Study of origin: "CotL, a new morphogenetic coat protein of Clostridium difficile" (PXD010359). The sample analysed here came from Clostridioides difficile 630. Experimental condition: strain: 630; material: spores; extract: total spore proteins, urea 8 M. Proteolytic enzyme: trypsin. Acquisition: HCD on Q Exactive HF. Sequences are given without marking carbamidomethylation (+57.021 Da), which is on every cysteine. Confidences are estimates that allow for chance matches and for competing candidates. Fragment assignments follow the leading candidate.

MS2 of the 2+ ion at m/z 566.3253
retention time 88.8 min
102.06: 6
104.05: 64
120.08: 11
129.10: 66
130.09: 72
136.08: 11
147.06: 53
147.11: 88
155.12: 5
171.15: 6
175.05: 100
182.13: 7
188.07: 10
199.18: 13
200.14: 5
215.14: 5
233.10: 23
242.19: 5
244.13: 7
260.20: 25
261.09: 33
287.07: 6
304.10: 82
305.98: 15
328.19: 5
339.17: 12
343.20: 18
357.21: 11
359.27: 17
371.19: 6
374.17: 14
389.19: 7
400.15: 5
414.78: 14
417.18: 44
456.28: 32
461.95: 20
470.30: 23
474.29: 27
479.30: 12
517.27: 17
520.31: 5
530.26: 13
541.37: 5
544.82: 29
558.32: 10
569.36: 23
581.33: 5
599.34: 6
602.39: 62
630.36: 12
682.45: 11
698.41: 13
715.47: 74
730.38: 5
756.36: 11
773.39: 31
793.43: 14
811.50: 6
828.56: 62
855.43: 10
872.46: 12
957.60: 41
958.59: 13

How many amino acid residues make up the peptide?
9 residues.

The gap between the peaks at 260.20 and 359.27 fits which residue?
Observed difference: 99.07. Matching residue: valine (V). Residue mass: 99.07.

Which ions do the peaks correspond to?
[(147.11, "y1 +K"), (260.20, "y2 +I"), (359.27, "y3 +V"), (474.29, "y4 +D"), (602.39, "y5 +K"), (715.47, "y6 +I"), (828.56, "y7 +L"), (414.78, "y7 2+"), (957.60, "y8 +E"), (479.30, "y8 2+"), (175.05, "b1 +[Carbamyl]-M"), (304.10, "b2 +E"), (417.18, "b3 +L"), (530.26, "b4 +I"), (773.39, "b6 +KD"), (872.46, "b7 +V"), (129.10, "y1-H2O"), (130.09, "y1-NH3"), (242.19, "y2-H2O"), (456.28, "y4-H2O"), (470.30, "y8-H2O 2+"), (756.36, "b6-NH3"), (855.43, "b7-NH3"), (147.06, "a1"), (389.19, "a3"), (244.13, "internal KD"), (328.19, "internal DVI"), (343.20, "internal KDV"), (357.21, "internal IKD"), (102.06, "imm(E)"), (104.05, "imm(M)")]

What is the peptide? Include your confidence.
[Carbamyl]-MELIKDVIK (0.90)